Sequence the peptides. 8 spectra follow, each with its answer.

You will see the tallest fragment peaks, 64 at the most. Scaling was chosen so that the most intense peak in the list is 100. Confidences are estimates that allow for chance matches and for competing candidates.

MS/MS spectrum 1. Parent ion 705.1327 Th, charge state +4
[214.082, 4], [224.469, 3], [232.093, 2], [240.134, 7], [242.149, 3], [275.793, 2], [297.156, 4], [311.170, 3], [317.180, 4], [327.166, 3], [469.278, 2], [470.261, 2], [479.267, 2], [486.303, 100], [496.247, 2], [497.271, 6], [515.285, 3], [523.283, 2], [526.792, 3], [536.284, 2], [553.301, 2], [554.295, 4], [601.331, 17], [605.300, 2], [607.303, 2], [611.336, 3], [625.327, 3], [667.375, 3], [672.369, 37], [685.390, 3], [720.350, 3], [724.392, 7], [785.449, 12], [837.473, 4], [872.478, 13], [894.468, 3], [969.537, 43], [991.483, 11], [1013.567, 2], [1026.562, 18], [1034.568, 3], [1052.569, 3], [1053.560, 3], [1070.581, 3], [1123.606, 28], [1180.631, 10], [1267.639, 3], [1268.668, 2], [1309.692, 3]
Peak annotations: 214.082: b3-H2O; 232.093: b3; 240.134: internal-PAA; 242.149: internal-AAV; 297.156: internal-GPAA; 327.166: b4-H2O; 469.278: y4-NH3; 486.303: y4; 497.271: b6-H2O; 515.285: b6; 553.301: y11-H2O++; 554.295: b7-H2O; 601.331: y5; 625.327: y13-H2O++; 667.375: b8-H2O; 672.369: y6; 685.390: b8; 724.392: b9-H2O; 785.449: y7; 837.473: b10-H2O; 872.478: y8; 894.468: y20-NH3++; 969.537: y9; 1013.567: b12; 1026.562: y10; 1052.569: b13-H2O; 1070.581: b13; 1123.606: y11; 1180.631: y12; 1309.692: b16
First choice: SSGLGLGLGLGTGPAAVAASGPGPSLADPTLR
Certainty: 0.90
Modified residues: none
Theoretical neutral mass: 2816.5032 Da

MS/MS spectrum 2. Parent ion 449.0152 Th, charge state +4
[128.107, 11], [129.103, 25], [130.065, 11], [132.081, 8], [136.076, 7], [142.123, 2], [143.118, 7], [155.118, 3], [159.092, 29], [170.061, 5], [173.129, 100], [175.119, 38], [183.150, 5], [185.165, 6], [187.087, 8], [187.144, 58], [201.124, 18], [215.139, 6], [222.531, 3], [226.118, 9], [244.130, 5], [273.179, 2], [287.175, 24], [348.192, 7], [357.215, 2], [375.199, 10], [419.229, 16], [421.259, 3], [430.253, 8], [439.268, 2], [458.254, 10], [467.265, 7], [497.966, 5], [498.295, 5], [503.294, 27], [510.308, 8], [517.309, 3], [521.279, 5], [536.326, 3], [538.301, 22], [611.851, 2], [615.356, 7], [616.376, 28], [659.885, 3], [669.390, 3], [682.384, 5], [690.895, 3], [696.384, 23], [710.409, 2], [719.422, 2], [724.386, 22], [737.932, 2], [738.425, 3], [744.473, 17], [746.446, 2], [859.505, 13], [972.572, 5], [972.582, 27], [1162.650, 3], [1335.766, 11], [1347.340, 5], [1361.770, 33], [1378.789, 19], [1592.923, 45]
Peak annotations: 136.076: Y immonium; 173.129: a2; 175.119: y1; 201.124: b2; 273.179: y4++; 497.966: y13+++; 498.295: y8++; 615.356: y5-NH3; 737.932: y13-NH3++; 746.446: y13++; 1361.770: y12-NH3; 1378.789: y12; 1592.923: y14
First choice: TVTLGGLRSYISTIRR
Certainty: 0.90
Modified residues: none
Theoretical neutral mass: 1792.0319 Da
Source protein: glutamine--fructose-6-phosphate transaminase (isomerizing) (BJF96_g2145, A0A2J8DGY3)

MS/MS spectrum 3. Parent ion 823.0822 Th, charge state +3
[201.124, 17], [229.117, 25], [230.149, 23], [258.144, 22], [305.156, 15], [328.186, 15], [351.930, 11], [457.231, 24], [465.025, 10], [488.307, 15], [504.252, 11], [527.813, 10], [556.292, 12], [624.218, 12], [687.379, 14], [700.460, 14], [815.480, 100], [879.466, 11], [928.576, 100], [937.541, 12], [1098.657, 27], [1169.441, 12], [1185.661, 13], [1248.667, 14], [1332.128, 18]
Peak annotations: 201.124: internal-LS; 229.117: internal-DL; 258.144: internal-LSG; 328.186: internal-DLV; 457.231: internal-DLVE; 488.307: y4; 700.460: y6; 815.480: y7; 928.576: y8; 1098.657: y10; 1169.441: b10
First choice: LTSESYEEDDLSGIIDLVEVIK
Certainty: 0.90
Modified residues: none
Theoretical neutral mass: 2466.2265 Da

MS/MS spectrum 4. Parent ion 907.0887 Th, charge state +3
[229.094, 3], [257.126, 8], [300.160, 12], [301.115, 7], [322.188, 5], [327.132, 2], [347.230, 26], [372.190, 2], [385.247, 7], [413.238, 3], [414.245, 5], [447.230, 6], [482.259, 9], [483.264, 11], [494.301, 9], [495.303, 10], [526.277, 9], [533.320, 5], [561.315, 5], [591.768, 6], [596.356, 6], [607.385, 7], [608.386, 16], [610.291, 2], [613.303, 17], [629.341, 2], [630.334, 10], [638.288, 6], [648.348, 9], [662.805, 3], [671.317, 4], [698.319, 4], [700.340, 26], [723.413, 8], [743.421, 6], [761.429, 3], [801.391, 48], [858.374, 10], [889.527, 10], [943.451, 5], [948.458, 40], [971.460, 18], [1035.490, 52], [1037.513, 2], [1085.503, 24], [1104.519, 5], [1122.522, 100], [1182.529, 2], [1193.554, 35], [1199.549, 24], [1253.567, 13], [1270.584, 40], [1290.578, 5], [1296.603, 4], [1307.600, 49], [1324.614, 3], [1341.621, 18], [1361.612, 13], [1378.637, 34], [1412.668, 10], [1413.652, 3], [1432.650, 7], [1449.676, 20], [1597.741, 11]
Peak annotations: 229.094: internal-NN; 257.126: internal-NAA; 301.115: b3; 322.188: y2; 526.277: y4; 591.768: b11-NH3++; 610.291: a6; 613.303: y5; 638.288: b6; 662.805: b13-NH3++; 671.317: b13++; 698.319: b14-NH3++; 700.340: y6; 801.391: y7; 858.374: b8; 948.458: y8; 971.460: b9; 1035.490: y9; 1085.503: b10; 1104.519: y10-H2O; 1122.522: y10; 1182.529: b11-NH3; 1193.554: y11; 1199.549: b11; 1253.567: b12-NH3; 1270.584: b12; 1290.578: y12-NH3; 1307.600: y12; 1341.621: b13; 1361.612: y13-NH3; 1378.637: y13; 1412.668: b14; 1432.650: y14-NH3; 1449.676: y14; 1597.741: b16
First choice: GENVTHGYLNNAAANASSFTSSGFFR
Certainty: 0.99
Modified residues: none
Theoretical neutral mass: 2718.2423 Da

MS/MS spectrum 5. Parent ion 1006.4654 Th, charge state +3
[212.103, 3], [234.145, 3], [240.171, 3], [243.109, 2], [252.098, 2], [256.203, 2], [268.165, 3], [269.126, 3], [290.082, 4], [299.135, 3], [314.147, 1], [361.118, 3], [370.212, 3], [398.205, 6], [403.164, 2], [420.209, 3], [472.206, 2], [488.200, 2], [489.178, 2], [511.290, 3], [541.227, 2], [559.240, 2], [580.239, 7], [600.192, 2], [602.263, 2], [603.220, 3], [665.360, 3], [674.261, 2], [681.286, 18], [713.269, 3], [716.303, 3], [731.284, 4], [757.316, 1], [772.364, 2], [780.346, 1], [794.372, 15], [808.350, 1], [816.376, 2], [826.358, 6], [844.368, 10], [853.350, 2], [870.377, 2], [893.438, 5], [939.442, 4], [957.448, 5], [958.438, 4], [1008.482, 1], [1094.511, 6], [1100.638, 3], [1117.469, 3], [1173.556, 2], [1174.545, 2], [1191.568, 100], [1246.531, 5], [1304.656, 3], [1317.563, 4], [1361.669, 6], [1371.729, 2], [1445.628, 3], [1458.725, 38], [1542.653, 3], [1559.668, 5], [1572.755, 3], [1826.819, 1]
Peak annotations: 212.103: internal-NP; 234.145: y2; 243.109: internal-QN; 268.165: internal-PGL; 269.126: internal-NPG; 290.082: internal-C(cam)E; 299.135: internal-PSN; 314.147: internal-AQN; 361.118: internal-C(cam)EA; 398.205: internal-PSNV; 403.164: internal-LC(cam)E; 420.209: y4; 488.200: b5; 489.178: internal-C(cam)EAQ; 511.290: internal-PSNVI; 541.227: b6-H2O; 559.240: b6; 580.239: y5; 674.261: b7; 681.286: y6; 713.269: b8-H2O; 731.284: b8; 794.372: y7; 816.376: a9; 826.358: b9-H2O; 844.368: b9; 893.438: y8; 939.442: b10-H2O; 957.448: b10; 1094.511: y10; 1117.469: b11; 1173.556: y11-H2O; 1174.545: y11-NH3; 1191.568: y11; 1246.531: b12; 1304.656: y12; 1317.563: b13; 1361.669: y13; 1445.628: b14; 1458.725: y14; 1542.653: b15-NH3; 1559.668: b15; 1572.755: y15; 1826.819: b18
First choice: LSGDDADGLLC(cam)EAQNPGLPSNVITC(cam)GESK
Certainty: 0.99
Modified residues: carbamidomethylation on C11 and carbamidomethylation on C25
Theoretical neutral mass: 3016.3754 Da
Source protein: Effector protein PevD1 (PevD1, G0Y276)

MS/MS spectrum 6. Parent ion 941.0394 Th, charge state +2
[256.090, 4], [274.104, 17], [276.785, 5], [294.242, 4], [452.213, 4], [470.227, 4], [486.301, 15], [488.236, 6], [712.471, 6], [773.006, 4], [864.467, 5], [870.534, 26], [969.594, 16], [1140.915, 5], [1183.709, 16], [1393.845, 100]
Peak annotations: 256.090: b3-H2O; 274.104: b3; 470.227: b5-H2O; 486.301: y4; 488.236: b5; 712.471: y6; 870.534: y8; 969.594: y9; 1183.709: y11; 1393.845: y13
First choice: DGTLTPLDVVSALLPLTR
Certainty: 0.90
Modified residues: none
Theoretical neutral mass: 1880.0619 Da

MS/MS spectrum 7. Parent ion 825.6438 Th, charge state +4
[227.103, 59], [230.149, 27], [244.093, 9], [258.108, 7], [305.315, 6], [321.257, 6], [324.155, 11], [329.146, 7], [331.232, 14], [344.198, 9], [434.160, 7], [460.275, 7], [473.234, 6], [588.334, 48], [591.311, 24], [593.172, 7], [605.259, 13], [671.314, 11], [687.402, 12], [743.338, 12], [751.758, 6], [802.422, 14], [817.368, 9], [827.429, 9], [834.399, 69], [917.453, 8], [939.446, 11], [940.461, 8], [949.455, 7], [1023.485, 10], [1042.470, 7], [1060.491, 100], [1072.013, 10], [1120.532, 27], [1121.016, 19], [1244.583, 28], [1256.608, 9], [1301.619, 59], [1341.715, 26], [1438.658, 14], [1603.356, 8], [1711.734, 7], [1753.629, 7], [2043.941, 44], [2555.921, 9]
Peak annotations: 227.103: internal-EP; 230.149: b2; 244.093: internal-NE; 258.108: internal-GAE; 324.155: internal-PEP; 329.146: internal-DVN; 331.232: y3; 344.198: internal-PVF; 460.275: y4; 473.234: internal-EPVF; 588.334: y6; 591.311: b5; 687.402: y7; 802.422: y8; 817.368: b7-NH3; 834.399: b7; 917.453: y9; 1042.470: b9-H2O; 1060.491: b9; 1072.013: y20++; 1120.532: y21++; 1244.583: y12; 1256.608: b11; 1301.619: y13; 2043.941: y19
First choice: TKFDVNEPEPVFEESLHGPTEDDVGAELAK
Certainty: 0.99
Modified residues: none
Theoretical neutral mass: 3298.5517 Da

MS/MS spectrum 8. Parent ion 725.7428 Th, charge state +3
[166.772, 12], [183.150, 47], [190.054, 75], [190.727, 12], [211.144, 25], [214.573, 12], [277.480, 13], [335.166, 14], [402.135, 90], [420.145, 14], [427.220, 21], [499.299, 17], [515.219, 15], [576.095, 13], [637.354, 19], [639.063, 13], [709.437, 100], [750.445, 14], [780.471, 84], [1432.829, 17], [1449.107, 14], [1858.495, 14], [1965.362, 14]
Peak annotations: 183.150: internal-IP-CO; 190.054: b1; 211.144: internal-IP; 402.135: b3-H2O; 420.145: b3; 427.220: internal-PLTD; 499.299: y4; 515.219: b4-H2O; 637.354: internal-PIPLTD; 709.437: y6; 780.471: y7
First choice: (ac)-M(ox)ETIPIPLTDLIAPIPNIR
Certainty: 0.90
Modified residues: acetylation on the N-terminus and oxidation on M1
Theoretical neutral mass: 2174.2021 Da

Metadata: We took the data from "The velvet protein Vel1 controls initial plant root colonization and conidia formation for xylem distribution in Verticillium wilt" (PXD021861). The sample comes from Verticillium dahliae JR2. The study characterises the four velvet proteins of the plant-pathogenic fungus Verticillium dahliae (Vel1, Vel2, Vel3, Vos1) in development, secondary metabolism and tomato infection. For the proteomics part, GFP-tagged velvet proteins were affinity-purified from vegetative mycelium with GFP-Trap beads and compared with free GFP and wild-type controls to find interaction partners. Proteins were digested with trypsin. The instrument was Q Exactive HF. Fragment peaks have been charge-reduced to 1+ wherever their charge could be determined.